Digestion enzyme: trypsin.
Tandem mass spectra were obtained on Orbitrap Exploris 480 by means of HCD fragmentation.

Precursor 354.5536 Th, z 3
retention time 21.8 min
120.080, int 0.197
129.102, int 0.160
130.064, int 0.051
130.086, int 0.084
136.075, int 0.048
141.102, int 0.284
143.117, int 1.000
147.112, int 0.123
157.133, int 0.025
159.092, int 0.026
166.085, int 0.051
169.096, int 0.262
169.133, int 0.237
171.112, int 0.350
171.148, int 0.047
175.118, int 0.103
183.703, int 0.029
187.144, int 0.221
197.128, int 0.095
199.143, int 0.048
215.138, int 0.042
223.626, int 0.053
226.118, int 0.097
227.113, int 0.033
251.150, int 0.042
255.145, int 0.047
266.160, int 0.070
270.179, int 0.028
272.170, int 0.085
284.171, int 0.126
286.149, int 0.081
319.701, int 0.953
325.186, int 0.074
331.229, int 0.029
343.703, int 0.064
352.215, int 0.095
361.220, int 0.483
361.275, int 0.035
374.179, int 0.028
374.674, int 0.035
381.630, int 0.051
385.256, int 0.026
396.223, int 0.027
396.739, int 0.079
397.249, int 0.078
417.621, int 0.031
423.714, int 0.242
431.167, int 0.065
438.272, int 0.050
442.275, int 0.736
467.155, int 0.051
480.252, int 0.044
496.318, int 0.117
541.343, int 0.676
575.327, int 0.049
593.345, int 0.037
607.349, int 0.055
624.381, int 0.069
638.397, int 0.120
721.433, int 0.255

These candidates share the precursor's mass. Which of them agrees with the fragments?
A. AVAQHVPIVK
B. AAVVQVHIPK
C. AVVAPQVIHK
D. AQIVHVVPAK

C = AVVAPQVIHK. Series b and y, matched ions: 2 for A, 3 for B, 11 for C and 1 for D.

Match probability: 0.99
Interpreted peaks: a2 143.117; y6++ 361.220; b2 171.112; y6 721.433; y1-H2O 129.102; y2 284.171; y1 147.112; y4 496.318; y1-NH3 130.086; y7++ 396.739; y3 397.249; int(PQV) 325.186; y2-H2O 266.160; y5 624.381; y5-NH3 607.349; b5 438.272; int(PQVIH) 575.327; b3 270.179; int(VAPQ) 396.223